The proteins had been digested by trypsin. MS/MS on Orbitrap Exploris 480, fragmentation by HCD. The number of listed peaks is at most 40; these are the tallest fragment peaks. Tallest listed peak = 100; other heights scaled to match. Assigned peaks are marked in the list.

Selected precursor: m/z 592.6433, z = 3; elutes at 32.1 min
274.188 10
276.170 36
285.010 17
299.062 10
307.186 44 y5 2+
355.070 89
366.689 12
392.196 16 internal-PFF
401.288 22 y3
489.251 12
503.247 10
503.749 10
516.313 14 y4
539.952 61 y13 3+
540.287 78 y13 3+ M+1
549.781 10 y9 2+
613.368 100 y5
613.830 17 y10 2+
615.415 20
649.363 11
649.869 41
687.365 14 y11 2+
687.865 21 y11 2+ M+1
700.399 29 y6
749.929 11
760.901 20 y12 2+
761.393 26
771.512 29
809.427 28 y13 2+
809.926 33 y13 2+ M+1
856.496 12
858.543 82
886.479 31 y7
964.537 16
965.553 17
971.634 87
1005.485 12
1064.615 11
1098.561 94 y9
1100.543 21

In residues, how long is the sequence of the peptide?
Residues: 15.

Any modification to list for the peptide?
No modification to report.

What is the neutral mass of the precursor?
Mass (neutral) 1774.908 Da, computed as (m/z − 1.00728) × 3.

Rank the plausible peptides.
* SAPFFKPDWSPDLLR, 99%